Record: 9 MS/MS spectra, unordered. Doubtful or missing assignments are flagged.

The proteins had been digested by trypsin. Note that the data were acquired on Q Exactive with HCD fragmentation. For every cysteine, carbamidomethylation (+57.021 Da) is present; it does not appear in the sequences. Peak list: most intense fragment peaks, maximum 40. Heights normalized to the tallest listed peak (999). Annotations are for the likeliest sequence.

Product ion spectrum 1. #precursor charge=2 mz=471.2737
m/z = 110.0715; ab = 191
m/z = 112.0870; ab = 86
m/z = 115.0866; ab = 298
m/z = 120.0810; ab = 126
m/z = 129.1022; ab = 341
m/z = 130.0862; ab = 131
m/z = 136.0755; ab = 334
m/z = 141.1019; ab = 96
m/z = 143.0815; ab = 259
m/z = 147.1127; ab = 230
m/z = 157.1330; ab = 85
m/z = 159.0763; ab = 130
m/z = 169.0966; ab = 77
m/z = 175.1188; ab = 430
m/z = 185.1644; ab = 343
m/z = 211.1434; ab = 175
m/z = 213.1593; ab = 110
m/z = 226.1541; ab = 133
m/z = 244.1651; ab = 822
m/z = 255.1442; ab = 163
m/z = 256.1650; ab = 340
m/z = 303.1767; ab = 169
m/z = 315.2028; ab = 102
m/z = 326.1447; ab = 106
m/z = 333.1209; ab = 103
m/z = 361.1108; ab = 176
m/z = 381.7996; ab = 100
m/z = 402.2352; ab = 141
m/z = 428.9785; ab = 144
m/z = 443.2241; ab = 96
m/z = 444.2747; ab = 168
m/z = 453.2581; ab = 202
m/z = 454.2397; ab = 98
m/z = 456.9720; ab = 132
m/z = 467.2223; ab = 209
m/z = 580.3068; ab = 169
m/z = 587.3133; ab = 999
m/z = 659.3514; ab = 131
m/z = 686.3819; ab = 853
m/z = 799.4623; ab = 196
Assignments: 147.11 [y1+ +K] | 244.17 [y2+ +P] | 315.20 [y3+ +A] | 402.24 [y4+ +S] | 587.31 [y6+ +GQ] | 686.38 [y7+ +V] | 799.46 [y8+ +I] | 143.08 [b2+ +AA] | 256.17 [b3+ +I] | 129.10 [y1-H2O+] | 130.09 [y1-NH3+] | 226.15 [y2-H2O+] | 115.09 [a2+] | 141.10 [int. AP-CO] | 159.08 [int. SA] | 169.10 [int. AP] | 185.16 [int. IV-CO] | 213.16 [int. IV]
Suggested sequence: AAIVGQSAPK
P(correct): 0.99
Cleavage: one end was not made by the enzyme

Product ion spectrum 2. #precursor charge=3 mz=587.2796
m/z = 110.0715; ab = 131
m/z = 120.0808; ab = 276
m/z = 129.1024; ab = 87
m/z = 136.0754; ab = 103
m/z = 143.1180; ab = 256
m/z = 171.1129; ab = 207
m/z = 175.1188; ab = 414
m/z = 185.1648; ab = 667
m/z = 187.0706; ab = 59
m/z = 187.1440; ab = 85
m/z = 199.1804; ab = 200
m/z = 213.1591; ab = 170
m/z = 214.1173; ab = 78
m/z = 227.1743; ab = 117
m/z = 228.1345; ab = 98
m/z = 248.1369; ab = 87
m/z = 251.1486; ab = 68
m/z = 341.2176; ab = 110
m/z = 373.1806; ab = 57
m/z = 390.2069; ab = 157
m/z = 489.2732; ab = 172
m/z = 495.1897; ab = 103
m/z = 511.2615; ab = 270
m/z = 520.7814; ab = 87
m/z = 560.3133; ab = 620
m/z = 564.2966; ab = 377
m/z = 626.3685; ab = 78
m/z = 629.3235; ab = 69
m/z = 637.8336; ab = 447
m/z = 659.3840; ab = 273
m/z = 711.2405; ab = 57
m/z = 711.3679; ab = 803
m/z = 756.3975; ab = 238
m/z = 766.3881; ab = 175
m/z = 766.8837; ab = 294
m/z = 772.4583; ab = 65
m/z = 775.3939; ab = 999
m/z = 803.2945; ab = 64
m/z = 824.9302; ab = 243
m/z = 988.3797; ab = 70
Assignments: 175.12 [y1+ +R] | 390.21 [y3+ +SQ] | 489.27 [y4+ +V] | 560.31 [y5+ +A] | 659.38 [y6+ +V] | 772.46 [y7+ +I] | 171.11 [b2+ +AV] | 803.29 [b7+] | 988.38 [b9+ +AN] | 373.18 [y3-NH3+] | 143.12 [a2+] | 110.07 [H immonium]
Suggested sequence: AVVLDHDANIVAVSQR with an iron(III) ion in place of three protons (+52.911 Da); the site is not settled
P(correct): 0.90

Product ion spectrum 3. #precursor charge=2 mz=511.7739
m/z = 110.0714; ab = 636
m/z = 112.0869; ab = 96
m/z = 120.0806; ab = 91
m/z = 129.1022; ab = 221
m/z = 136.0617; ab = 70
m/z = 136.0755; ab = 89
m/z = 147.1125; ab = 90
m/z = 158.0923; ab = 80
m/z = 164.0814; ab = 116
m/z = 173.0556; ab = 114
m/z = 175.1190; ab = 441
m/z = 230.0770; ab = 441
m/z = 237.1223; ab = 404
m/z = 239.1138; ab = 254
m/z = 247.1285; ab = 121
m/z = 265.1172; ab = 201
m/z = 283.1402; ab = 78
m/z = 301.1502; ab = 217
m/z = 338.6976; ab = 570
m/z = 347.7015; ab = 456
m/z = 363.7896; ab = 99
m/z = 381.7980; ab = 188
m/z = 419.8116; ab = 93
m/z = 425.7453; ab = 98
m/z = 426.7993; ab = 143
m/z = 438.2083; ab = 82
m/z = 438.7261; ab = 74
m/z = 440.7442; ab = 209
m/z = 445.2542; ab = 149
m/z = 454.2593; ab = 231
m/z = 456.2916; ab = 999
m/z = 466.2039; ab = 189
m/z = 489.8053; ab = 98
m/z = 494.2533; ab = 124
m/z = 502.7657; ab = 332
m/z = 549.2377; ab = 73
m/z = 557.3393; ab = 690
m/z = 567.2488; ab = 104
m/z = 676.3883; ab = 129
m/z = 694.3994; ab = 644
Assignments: 175.12 [y1+ +R] | 456.29 [y4+ +PAL] | 557.34 [y5+ +T] | 694.40 [y6+ +H] | 347.70 [y6++] | 425.75 [y8++ +GV] | 454.26 [y9++ +G] | 173.06 [b2+ +N[Deamidated]G] | 230.08 [b3+ +G] | 466.20 [b5+ +VH] | 567.25 [b6+ +T] | 158.09 [y1-NH3+] | 676.39 [y6-H2O+] | 338.70 [y6-H2O++] | 445.25 [y9-H2O++] | 549.24 [b6-H2O+] | 438.21 [a5+] | 502.77 [p-H2O++] | 239.11 [int. HT] | 110.07 [H immonium] | 112.09 [R-NH3 immonium]
Suggested sequence: N[Deamidated]GGVHTPALR
P(correct): 0.99

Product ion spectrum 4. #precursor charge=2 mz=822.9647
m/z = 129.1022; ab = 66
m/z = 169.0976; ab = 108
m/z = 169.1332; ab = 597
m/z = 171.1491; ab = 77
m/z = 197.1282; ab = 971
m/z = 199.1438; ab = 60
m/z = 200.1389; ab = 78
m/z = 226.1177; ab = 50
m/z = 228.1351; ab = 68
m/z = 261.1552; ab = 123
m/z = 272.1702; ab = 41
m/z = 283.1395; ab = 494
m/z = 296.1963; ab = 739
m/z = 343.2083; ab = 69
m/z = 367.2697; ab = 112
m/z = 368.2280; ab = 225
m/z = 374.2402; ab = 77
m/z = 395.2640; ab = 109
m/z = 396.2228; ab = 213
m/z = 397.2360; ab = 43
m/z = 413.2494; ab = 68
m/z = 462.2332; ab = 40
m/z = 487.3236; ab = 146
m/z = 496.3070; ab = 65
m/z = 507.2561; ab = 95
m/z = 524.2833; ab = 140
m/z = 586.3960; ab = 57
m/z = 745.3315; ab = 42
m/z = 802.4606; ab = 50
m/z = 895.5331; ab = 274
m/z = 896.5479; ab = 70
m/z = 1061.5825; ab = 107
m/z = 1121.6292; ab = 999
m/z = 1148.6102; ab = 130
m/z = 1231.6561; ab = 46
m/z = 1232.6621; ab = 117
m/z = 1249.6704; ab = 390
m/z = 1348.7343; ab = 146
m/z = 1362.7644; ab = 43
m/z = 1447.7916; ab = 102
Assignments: 272.17 [y2+ +PR] | 343.21 [y3+ +A] | 895.53 [y9+] | 1121.63 [y11+ +PE] | 1362.76 [y13+ +IQ] | 169.10 [b2+ +PA] | 283.14 [b3+ +N] | 396.22 [b4+ +I] | 524.28 [b5+ +Q] | 1232.66 [y12-NH3+] | 507.26 [b5-NH3+] | 368.23 [a4+] | 200.14 [int. NI-CO] | 226.12 [int. QP] | 228.14 [int. NI]
Suggested sequence: PANIQPEPGSVLVAPR
P(correct): 0.90
Probably mixed in: PVVVTSGTTSEVLLNK (2+, m/z 822.46): 197.13 [b2+] | 261.16 [y2+] | 296.20 [b3+] | 374.24 [y3+] | 395.26 [b4+] | 487.32 [y4+] | 802.46 [y7+] | 1061.58 [y10+] | 1148.61 [y11+] | 1348.73 [y13+] | 1447.79 [y14+]

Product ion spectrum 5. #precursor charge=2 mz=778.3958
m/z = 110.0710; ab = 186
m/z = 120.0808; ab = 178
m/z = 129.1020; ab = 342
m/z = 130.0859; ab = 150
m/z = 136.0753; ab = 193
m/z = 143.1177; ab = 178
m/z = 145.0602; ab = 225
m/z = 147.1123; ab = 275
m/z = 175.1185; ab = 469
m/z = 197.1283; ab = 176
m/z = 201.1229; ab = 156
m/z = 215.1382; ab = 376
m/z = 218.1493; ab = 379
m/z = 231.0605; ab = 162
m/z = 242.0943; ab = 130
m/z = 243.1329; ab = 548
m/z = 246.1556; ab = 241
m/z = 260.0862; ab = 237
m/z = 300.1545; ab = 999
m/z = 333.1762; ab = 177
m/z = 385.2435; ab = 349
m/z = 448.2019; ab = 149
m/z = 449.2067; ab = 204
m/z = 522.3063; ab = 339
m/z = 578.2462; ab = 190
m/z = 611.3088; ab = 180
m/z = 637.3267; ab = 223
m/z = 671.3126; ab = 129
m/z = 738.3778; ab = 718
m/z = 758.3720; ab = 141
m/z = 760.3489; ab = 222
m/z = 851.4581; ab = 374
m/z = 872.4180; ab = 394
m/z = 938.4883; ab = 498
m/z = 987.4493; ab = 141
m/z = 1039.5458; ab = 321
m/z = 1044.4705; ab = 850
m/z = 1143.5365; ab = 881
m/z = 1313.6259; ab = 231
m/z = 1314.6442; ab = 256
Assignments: 175.12 [y1+ +R] | 611.31 [y5+] | 758.37 [y6+ +F] | 872.42 [y7+ +N] | 987.45 [y8+ +N[Deamidated]] | 1044.47 [y9+ +G] | 1143.54 [y10+ +V] | 1313.63 [y12+ +GI] | 243.13 [b2+ +IE] | 300.15 [b3+ +G] | 215.14 [a2+] | 120.08 [F immonium] | 136.08 [Y immonium]
Suggested sequence: IEGIVGN[Deamidated]NFSSYVR
P(correct): 0.50
Could also be: LEGIVGN[Deamidated]NFSSYVR (prob. 0.50)

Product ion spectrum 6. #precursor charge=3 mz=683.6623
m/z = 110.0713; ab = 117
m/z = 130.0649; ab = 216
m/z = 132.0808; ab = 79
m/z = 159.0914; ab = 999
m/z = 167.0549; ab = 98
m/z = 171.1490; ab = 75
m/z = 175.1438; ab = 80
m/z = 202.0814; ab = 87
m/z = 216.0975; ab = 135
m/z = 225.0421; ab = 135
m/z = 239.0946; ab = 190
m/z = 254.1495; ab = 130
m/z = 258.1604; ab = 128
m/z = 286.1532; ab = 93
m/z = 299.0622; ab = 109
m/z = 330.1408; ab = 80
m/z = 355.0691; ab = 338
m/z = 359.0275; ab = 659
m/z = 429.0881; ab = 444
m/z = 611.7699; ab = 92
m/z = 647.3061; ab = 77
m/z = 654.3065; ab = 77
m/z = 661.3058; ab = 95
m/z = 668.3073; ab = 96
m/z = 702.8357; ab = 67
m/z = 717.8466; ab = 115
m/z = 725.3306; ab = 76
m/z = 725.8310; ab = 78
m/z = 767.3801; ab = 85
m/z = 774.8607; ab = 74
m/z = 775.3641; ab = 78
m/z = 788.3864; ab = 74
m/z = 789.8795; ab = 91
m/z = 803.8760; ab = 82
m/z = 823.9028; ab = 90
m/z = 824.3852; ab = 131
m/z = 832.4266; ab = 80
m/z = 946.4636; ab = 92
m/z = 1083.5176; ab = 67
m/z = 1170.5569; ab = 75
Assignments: no ion series assigned
Suggested sequence: no reliable match

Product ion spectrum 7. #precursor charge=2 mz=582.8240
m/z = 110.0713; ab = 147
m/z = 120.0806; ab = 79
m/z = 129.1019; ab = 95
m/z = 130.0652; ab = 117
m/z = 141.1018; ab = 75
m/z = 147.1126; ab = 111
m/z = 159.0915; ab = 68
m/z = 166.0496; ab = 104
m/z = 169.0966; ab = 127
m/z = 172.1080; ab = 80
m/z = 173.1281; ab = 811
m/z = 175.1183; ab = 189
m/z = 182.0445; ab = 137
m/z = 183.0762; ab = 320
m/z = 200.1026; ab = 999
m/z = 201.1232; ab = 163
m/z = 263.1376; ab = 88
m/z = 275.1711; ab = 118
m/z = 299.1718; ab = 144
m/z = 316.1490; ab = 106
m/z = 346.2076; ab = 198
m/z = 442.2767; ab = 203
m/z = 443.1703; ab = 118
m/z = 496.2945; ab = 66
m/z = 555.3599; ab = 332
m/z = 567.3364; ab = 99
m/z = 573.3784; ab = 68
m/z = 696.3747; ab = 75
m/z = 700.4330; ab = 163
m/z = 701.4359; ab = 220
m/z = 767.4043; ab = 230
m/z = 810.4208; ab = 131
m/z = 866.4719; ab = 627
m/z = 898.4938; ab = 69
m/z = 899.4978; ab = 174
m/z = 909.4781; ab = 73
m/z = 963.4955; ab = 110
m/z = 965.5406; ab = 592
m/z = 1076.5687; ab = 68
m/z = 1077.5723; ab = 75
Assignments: 175.12 [y1+ +R] | 442.28 [y4+ +PIG] | 555.36 [y5+ +L] | 767.40 [y7+ +N[Ammonia-loss]D] | 866.47 [y8+ +V] | 965.54 [y9+ +V] | 200.10 [b2+ +AQ] | 299.17 [b3+ +V] | 1076.57 [y10-NH3+] | 183.08 [b2-NH3+] | 172.11 [a2+] | 1077.57 [y10-NH3+ M+1]
Suggested sequence: AQVVN[Ammonia-loss]DLPIGR
P(correct): 0.75

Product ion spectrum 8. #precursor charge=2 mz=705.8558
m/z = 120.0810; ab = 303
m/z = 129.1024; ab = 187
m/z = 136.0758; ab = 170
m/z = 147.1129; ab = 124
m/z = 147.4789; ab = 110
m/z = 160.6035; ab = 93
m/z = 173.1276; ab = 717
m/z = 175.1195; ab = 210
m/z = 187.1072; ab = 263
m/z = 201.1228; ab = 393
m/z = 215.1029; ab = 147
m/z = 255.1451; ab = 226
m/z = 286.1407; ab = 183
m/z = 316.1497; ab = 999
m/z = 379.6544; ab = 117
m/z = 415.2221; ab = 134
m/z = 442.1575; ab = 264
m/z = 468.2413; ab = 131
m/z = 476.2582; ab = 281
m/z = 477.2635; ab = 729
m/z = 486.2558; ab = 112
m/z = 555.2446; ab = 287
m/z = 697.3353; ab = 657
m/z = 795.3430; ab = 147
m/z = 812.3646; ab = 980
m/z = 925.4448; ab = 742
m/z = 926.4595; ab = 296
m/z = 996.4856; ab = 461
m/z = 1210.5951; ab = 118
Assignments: 175.12 [y1+ +R] | 697.34 [y6+] | 812.36 [y7+ +N[Deamidated]] | 925.44 [y8+ +I] | 996.49 [y9+ +A] | 1210.60 [y11+ +DV] | 201.12 [b2+ +SL] | 316.15 [b3+ +D] | 415.22 [b4+ +V] | 486.26 [b5+ +A] | 795.34 [y7-NH3+] | 468.24 [b5-H2O+] | 173.13 [a2+] | 187.11 [int. DV-CO] | 215.10 [int. DV] | 286.14 [int. DVA] | 120.08 [F immonium]
Suggested sequence: SLDVAIN[Deamidated]GNGFFR
P(correct): 0.95

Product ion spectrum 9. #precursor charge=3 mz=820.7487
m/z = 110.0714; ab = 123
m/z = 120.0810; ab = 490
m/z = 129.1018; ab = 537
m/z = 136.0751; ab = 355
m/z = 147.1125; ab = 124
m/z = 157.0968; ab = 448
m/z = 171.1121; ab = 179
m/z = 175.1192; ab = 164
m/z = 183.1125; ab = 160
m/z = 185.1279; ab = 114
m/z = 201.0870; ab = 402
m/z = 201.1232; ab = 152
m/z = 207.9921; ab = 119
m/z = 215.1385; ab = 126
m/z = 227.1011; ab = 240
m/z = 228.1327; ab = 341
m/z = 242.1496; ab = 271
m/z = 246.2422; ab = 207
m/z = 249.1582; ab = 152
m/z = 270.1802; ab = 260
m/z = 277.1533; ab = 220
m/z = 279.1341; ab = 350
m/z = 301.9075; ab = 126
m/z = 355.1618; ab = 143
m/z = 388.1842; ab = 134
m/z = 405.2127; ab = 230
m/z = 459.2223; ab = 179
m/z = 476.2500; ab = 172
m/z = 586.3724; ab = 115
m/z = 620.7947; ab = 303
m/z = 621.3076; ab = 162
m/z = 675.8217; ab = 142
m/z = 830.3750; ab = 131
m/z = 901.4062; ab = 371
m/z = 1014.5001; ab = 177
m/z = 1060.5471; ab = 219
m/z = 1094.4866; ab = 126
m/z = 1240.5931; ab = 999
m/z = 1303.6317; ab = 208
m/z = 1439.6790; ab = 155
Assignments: 147.11 [y1+ +K] | 830.38 [y6+] | 901.41 [y7+ +A] | 1014.50 [y8+ +I] | 1240.59 [y10+ +PE] | 620.79 [y10++] | 1439.68 [y12+ +AQ] | 157.10 [b2+ +GV] | 228.13 [b3+ +A] | 675.82 [y11-H2O++] | 129.10 [a2+] | 171.11 [int. VA] | 185.13 [int. LA] | 201.09 [int. AE] | 227.10 [int. PE] | 242.15 [int. LQ] | 249.16 [int. YL-CO] | 277.15 [int. YL] | 355.16 [int. QPE] | 405.21 [int. LQY] | 476.25 [int. QYLA] | 110.07 [H immonium] | 120.08 [F immonium] | 136.08 [Y immonium]
Suggested sequence: GVAEFLQYLAQPEIAAEW[Dioxidation]HQK
P(correct): 0.35